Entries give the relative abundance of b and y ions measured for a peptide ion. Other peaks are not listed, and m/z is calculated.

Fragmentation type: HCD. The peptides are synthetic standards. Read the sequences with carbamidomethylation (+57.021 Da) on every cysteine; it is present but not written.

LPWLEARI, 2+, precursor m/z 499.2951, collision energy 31
132.10:10 [y1]  211.14:12 [b2]  288.20:2 [y2]  359.24:22 [y3]  394.23:3 [y6(2+)]
397.22:9 [b3]  433.75:1 [b7(2+)]  442.75:100 [y7(2+)]  488.28:39 [y4]  510.31:1 [b4]
601.37:82 [y5]  639.35:1 [b5]  787.45:98 [y6]  884.50:23 [y7]

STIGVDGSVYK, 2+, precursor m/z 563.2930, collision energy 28
147.11:4 [y1]  189.09:21 [b2]  302.17:2 [b3]  310.18:8 [y2]  359.19:7 [b4]
384.20:2 [y7(2+)]  409.24:2 [y3]  458.26:2 [b5]  469.25:24 [y9(2+)]  496.28:1 [y4]
519.78:1 [y10(2+)]  553.30:12 [y5]  573.29:1 [b6]  668.33:32 [y6]  767.39:17 [y7]
824.41:100 [y8]  937.50:32 [y9]  1038.55:1 [y10]

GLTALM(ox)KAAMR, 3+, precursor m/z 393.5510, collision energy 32
171.11:37 [b2]  175.12:100 [y1]  272.16:10 [b3]  362.19:18 [y6(2+)]  377.20:26 [y3]
418.73:35 [y7(2+)]  448.23:56 [y4]  454.25:13 [y8(2+)]  504.77:26 [y9(2+)]  576.33:53 [y5]
723.36:31 [y6]

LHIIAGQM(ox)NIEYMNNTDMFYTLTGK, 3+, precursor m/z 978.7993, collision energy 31
204.13:43 [y2]  251.15:100 [b2]  305.18:45 [y3]  364.23:84 [b3]  418.27:32 [y4]
477.32:35 [b4]  497.76:26 [b9(2+)]  519.31:28 [y5]  548.36:36 [b5]  682.38:68 [y6]
733.44:62 [b7]  829.45:39 [y7]  960.49:51 [y8]  994.51:44 [b9]  1075.51:40 [y9]
1236.64:42 [b11]  1404.65:38 [y12]

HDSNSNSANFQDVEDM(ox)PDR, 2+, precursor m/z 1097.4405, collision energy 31
175.12:39 [y1]  253.09:100 [b2]  340.13:17 [b3]  387.20:34 [y3]  454.17:23 [b4]
534.23:41 [y4]  541.20:13 [b5]  649.26:4 [y5]  655.24:15 [b6]  742.28:14 [b7]
778.30:22 [y6]  877.37:25 [y7]  927.36:20 [b9]  992.40:12 [y8]  1074.42:15 [b10]
1120.46:10 [y9]  1202.48:12 [b11]  1267.53:11 [y10]  1317.51:26 [b12]  1381.57:8 [y11]
1416.58:4 [b13]  1452.61:4 [y12]  1539.64:9 [y13]  1660.65:8 [b15]

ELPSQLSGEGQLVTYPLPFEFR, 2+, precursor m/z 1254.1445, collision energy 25
175.12:6 [y1]  243.13:2 [b2]  322.19:7 [y2]  340.19:1 [b3]  451.23:7 [y3]
555.28:6 [b5]  598.30:1 [y4]  668.36:15 [b6]  695.35:60 [y5]  755.39:7 [b7]
808.44:3 [y6]  812.41:4 [b8]  905.49:100 [y7]  941.46:12 [b9]  998.48:6 [b10]
1041.04:2 [y18(2+)]  1068.55:42 [y8]  1126.54:9 [b11]  1133.08:85 [y20(2+)]  1169.60:59 [y9]
1189.62:1 [y21(2+)]  1239.62:12 [b12]  1268.67:28 [y10]  1338.69:22 [b13]  1381.75:13 [y11]
1439.74:9 [b14]  1509.81:4 [y12]  1566.83:18 [y13]  1602.80:12 [b15]  1695.87:4 [y14]
1699.85:1 [b16]  1752.90:11 [y15]  1812.94:6 [b17]  1839.93:14 [y16]  1953.01:4 [y17]

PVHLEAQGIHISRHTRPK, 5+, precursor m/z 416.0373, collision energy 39
147.11:13 [y1]  167.60:13 [b3(2+)]  197.13:5 [b2]  224.14:3 [b4(2+)]  244.17:34 [y2]
288.66:16 [b5(2+)]  319.69:6 [y5(2+)]  324.18:10 [b6(2+)]  334.19:100 [b3]  377.89:37 [y9(3+)]
388.21:5 [b7(2+)]  397.74:2 [y6(2+)]  400.27:5 [y3]  416.72:4 [b8(2+)]  434.59:3 [y11(3+)]
441.26:35 [y7(2+)]  447.27:11 [b4]  480.27:6 [b13(3+)]  497.80:72 [y8(2+)]  501.31:16 [y4]
566.33:83 [y9(2+)]  576.31:14 [b5]  622.87:10 [y10(2+)]  638.37:24 [y5]  647.35:12 [b6]
651.38:56 [y11(2+)]  715.41:16 [y12(2+)]  750.93:11 [y13(2+)]  775.41:3 [b7]  815.45:7 [y14(2+)]
832.43:8 [b8]  881.51:2 [y7]

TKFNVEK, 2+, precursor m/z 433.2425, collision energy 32
147.11:32 [y1]  230.15:12 [b2]  276.16:15 [y2]  375.22:14 [y3]  382.72:16 [y6(2+)]
489.27:14 [y4]  636.34:100 [y5]